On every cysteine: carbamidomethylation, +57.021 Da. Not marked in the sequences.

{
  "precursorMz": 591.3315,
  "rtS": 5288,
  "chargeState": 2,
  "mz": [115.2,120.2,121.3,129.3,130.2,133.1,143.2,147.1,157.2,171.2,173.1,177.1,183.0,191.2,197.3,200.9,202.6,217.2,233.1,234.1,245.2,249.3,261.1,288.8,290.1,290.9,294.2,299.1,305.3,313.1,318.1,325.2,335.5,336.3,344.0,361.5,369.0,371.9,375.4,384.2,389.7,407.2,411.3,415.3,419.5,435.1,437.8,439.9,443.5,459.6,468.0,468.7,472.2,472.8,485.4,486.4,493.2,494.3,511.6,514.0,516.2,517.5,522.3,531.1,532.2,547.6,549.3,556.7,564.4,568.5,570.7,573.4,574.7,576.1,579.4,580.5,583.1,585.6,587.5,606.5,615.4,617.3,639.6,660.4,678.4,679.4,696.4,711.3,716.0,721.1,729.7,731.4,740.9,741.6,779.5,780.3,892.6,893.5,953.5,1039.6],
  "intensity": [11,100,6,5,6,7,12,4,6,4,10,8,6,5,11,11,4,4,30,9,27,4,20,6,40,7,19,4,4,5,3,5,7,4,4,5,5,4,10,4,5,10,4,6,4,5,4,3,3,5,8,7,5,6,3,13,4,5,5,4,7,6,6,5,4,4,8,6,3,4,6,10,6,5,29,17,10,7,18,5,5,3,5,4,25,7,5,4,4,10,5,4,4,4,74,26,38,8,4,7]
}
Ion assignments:
imm. F: 120.2
y7: 779.5
b3: 290.1
y8: 892.6
y5: 579.4
y7+i: 780.3
y6: 678.4
y2: 294.2
b5-H2O: 486.4
b2: 143.2
a2: 115.2
y3: 407.2
a4: 375.4
y8+i: 893.5
y6+i: 679.4
y9: 1039.6
y4: 522.3
y1: 147.1
Peptide call: AAFLTVGDLFK (firm, 99%)
Modified residues: none | Chemical formula: C57H88N12O15 | Monoisotopic mass: 1180.6492 Da | Bond coverage: 9 of 10 | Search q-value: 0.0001 | Observed mass: 1180.648 Da | Residues whose order the peaks leave open: none

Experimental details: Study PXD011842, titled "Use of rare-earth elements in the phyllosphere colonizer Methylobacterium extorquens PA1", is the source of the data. Organism(s): Methylorubrum extorquens PA1. Recorded for this sample: strain: PA1; material: bacterial cells; setting: in planta (Arabidopsis thaliana phyllosphere). Digestion: trypsin. For these measurements the instrument was Orbitrap Fusion and fragmentation was done by HCD. Low-resolution MS/MS; allow 0.5 m/z on fragment masses.